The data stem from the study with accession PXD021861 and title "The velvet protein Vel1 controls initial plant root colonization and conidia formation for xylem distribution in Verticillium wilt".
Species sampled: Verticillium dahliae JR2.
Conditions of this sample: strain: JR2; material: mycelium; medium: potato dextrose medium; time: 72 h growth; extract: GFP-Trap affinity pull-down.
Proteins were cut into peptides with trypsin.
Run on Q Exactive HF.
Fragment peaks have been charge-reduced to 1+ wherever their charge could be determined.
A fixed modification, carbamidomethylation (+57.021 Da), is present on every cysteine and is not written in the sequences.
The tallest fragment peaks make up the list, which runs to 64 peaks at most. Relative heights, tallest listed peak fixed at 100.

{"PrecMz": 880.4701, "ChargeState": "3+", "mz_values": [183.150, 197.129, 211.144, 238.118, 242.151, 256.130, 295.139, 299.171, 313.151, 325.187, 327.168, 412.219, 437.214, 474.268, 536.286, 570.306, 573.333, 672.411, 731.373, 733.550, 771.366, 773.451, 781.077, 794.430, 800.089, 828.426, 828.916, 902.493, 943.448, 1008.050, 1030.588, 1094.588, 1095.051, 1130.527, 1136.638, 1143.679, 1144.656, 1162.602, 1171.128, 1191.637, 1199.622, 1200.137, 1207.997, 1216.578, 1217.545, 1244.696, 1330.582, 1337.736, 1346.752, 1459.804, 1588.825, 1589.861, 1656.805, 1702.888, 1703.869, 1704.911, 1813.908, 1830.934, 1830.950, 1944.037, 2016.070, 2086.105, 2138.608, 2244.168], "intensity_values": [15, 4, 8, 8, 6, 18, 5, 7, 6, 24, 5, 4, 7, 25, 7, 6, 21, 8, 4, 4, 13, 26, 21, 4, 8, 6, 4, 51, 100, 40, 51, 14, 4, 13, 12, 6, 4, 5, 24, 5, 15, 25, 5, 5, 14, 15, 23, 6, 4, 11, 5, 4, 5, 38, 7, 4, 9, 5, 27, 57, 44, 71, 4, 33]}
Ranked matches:
1. AAVGPGTAALQNENTTLKETVVGLER, probability 99%
Mods: none; Molecular formula: C112H191N33O40; Error: -1.6 ppm; Intensity explained: 59%; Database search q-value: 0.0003; Measured neutral mass: 2638.388 Da; Order taken from the database: A1-V3, G6-T7, N14-T16, G23-R26
Labelled peaks:
474.268,y4
573.333,y5 +V
672.411,y6 +V
773.451,y7 +T
902.493,y8 +E
1030.588,y9 +K
1143.679,y10 +L
1459.804,y13 +NTT
1588.825,y14 +E
1702.888,y15 +N
1830.950,y16 +Q
1944.037,y17 +L
1008.050,y18^2 +A
2086.105,y19 +A
2244.168,y21 +GT
1171.128,y22^2 +P
1199.622,y23^2 +G
800.089,y23^3
242.151,b3 +AAV
299.171,b4 +G
1813.908,y16-NH3
536.286,b7-H2O
1162.602,b13-H2O
238.118,int PGT-H2O
256.130,int PGT
313.151,int GPGT
325.187,int AVGP
327.168,int PGTA